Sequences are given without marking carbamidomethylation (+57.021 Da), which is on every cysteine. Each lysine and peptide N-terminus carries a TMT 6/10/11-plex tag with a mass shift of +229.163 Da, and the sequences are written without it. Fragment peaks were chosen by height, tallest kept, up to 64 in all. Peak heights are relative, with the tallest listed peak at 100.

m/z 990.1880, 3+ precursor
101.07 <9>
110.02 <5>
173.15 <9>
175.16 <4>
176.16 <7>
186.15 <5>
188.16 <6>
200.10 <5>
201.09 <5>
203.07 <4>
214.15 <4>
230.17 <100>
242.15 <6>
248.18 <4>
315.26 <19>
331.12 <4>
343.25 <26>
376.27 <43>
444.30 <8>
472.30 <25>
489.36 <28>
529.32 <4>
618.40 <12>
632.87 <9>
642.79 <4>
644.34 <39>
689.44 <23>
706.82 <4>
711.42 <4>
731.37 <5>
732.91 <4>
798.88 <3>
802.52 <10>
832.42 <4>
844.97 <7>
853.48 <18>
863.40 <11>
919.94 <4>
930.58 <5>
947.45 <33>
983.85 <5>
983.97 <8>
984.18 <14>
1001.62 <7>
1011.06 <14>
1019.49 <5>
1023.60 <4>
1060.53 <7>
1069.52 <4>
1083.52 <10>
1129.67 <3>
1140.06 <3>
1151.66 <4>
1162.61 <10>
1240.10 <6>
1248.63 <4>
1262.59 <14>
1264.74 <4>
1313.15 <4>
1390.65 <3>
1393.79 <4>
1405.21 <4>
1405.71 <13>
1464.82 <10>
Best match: NNDGFLDEQELEALFTRELEK, tentative, 55%
Observed mass: 2967.542 Da
Ion assignments: immonium Q (101.07); whole tag (230.17); y1 (376.27); y3 (618.40); y8(2+) (632.87); y10(2+) (732.91); y12-H2O(2+) (844.97); p-H2O(3+) (984.18); y7 (1151.66); b9 (1262.59); y8 (1264.74); y20(2+) (1313.15); y10 (1464.82)

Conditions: The sample derives from Mus musculus. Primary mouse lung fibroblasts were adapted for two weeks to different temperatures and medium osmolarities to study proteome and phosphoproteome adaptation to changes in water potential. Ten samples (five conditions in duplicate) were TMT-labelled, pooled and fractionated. Conditions of this sample: material: primary lung fibroblasts; tmt channels: control, hypoosmotic, hyperosmotic, low temperature, high temperature (duplicates) mixed in one run. Enzyme used for proteolysis: trypsin. Fragmentation: HCD; instrument: Q Exactive.